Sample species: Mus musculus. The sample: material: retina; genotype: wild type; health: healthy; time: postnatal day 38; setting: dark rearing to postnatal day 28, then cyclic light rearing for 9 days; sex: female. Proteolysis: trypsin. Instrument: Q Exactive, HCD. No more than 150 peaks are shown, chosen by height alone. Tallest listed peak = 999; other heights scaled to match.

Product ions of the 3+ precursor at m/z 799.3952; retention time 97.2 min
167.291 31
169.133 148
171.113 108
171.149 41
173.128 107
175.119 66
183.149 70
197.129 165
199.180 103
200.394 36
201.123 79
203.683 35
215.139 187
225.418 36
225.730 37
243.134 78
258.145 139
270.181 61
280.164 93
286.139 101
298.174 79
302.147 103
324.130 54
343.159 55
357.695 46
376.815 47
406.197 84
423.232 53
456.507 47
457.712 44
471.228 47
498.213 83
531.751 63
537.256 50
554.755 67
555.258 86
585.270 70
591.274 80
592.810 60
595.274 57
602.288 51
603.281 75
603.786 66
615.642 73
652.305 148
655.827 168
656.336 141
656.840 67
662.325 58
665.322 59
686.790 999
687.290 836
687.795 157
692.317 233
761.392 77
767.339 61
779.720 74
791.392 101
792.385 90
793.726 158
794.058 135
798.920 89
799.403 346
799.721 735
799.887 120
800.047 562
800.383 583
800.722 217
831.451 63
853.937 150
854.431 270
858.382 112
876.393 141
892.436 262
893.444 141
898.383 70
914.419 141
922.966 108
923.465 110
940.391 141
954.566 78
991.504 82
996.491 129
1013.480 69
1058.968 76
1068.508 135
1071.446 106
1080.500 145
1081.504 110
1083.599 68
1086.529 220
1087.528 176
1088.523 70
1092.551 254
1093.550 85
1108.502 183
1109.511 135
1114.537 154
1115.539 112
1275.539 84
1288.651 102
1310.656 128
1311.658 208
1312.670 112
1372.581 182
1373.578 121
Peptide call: EIYFHGEPIPVTVTVTNNTDK and a sodium ion in place of a proton (+21.982 Da), position not fixed by the fragments, probability 90%
From protein: S-arrestin (Sag, P20443)
Location: 213-233
Organism: Mus musculus
Ion assignments: y5 591.274 | y6 692.317 | y7 791.392 | y8 892.436 | y9 991.504 | y10 1092.551 | y16²⁺ 853.937 | b2 243.134 | b3 406.197 | b7 898.383 | b8²⁺ 498.213 | b9 1108.502 | b9²⁺ 554.755 | b10²⁺ 603.281 | y19-H2O²⁺ 1068.508 | a2 215.139 | precursor-NH3³⁺ 793.726 | internal-PVT-H2O 280.164 | internal-PVT 298.174 | b9²⁺ iso1 555.258 | b10²⁺ iso1 603.786 | precursor-NH3³⁺ iso1 794.058 | y8 iso1 893.444 | y10 iso1 1093.550 | b9 iso1 1109.511